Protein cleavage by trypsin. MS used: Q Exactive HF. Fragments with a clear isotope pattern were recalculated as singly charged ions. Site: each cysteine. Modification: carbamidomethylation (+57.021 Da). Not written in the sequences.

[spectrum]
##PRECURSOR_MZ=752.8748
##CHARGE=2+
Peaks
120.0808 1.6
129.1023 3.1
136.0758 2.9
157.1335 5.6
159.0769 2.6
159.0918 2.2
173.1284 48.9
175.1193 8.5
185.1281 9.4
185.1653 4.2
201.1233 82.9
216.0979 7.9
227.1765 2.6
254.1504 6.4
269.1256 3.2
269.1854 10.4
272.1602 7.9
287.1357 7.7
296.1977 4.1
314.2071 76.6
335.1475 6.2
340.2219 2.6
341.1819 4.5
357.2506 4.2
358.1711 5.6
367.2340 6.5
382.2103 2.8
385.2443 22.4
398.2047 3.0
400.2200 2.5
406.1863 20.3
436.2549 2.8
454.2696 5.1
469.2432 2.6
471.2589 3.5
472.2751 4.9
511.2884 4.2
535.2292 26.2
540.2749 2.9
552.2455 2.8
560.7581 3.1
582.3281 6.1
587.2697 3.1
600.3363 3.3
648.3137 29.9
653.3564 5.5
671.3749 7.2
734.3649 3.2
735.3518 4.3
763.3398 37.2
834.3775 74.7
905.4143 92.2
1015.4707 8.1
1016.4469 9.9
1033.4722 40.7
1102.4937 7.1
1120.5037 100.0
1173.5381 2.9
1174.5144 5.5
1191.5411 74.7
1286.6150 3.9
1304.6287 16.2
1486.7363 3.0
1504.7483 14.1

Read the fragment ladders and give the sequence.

From precursor m/z 752.8748 and charge 2+, the neutral mass comes to 1503.735 Da.

The y ladder begins at 19.018 (water plus a proton) and is read from the C-terminus:
y1 175.1193: +156.1015 = R
y2 335.1475: +160.0282 = C(+57.02)
y3 406.1863: +71.0388 = A
y4 535.2292: +129.0429 = E
y5 648.3137: +113.0845 = L/I
y6 763.3398: +115.0261 = D
y7 834.3775: +71.0377 = A
y8 905.4143: +71.0368 = A
y9 1033.4722: +128.0579 = Q
y10 1120.5037: +87.0315 = S
y11 1191.5411: +71.0374 = A
y12 1304.6287: +113.0876 = L/I
Mass difference, last y ion to MH+: 200.11 = maybe L/I + S, or T + V; order not shown

We read the b series from the N-terminus, starting from a proton (1.007):
b2 201.1233: +200.1160 = maybe L/I + S, or T + V; order not shown
b3 314.2071: +113.0838 = L/I
b4 385.2443: +71.0372 = A
b5 472.2751: +87.0308 = S
b6 600.3363: +128.0612 = Q
b7 671.3749: +71.0386 = A

Result: [gap 200.1160]LASQAADLEACR, incomplete where a mass is shown. L stands for leucine or isoleucine, which have the same mass.

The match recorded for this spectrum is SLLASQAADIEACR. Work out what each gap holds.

SL weighs 200.116, for the gap of 200.1160.
Its calculated mass is 1503.735 Da, and the precursor gives 1503.735.

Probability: 99%
Peak identities:
157.13  internal LA-CO
159.08  internal AS
173.13  a(2)+
175.12  y(1)+
185.13  internal LA
201.12  b(2)+
216.10  internal SQ
227.18  internal LL
254.15  internal LAS-H2O
269.13  internal ASQ-H2O
272.16  internal LAS
287.14  internal ASQ
296.20  b(3)-H2O+
314.21  b(3)+
335.15  y(2)+
357.25  a(4)+
358.17  internal ASQA
367.23  b(4)-H2O+
385.24  b(4)+
400.22  internal LASQ
406.19  y(3)+
454.27  b(5)-H2O+
472.28  b(5)+
535.23  y(4)+
552.25  y(10)-NH3++
560.76  y(10)++
582.33  b(6)-H2O+
587.27  y(11)-H2O++
600.34  b(6)+
648.31  y(5)+
653.36  b(7)-H2O+
671.37  b(7)+
763.34  y(6)+
834.38  y(7)+
905.41  y(8)+
1015.47  y(9)-H2O+
1016.45  y(9)-NH3+
1033.47  y(9)+
1102.49  y(10)-H2O+
1120.50  y(10)+
1173.54  y(11)-H2O+
1174.51  y(11)-NH3+
1191.54  y(11)+
1286.62  y(12)-H2O+
1304.63  y(12)+
1504.75  precursor+